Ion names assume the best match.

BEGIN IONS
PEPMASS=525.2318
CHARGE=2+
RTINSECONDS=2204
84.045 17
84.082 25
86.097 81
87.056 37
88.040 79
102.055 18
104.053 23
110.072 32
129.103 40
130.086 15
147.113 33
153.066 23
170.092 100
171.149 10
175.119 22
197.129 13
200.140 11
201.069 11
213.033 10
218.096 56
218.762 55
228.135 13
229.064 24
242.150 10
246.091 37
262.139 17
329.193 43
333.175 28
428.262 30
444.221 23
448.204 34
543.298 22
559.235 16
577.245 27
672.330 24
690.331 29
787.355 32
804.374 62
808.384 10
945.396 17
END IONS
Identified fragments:
84.045,immonium E-H2O
84.082,immonium K-NH3
86.097,immonium L/I
87.056,a_1
88.040,immonium D
102.055,immonium E
104.053,immonium M
129.103,y_1-H2O
130.086,y_1-NH3
147.113,y_1
200.140,internal NL-CO
218.096,a_2
228.135,internal NL
229.064,b_2-NH3
246.091,b_2
262.139,y_2
333.175,y_3
448.204,y_4
559.235,y_5-H2O
577.245,y_5
690.331,y_6
787.355,y_7-NH3
804.374,y_7
Proposed peptides:
1. NMNLEDADK [99%]
Formula: C41H68N12O18S; Calculated mass: 1048.4495 Da; Error: -0.5 ppm; Bonds covered: 7 of 8; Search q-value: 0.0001; Source protein: Proteasome subunit beta type-1 (Prosbeta6, P40304); Position in protein: 177-185; Order not shown by the fragments: N1-M2

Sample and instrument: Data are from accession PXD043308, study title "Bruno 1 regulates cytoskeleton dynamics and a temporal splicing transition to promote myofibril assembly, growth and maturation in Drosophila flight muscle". The sample comes from Drosophila melanogaster. Sample conditions: material: flight muscle. The protease here was trypsin. Acquisition details: instrument Q Exactive HF, fragmentation HCD.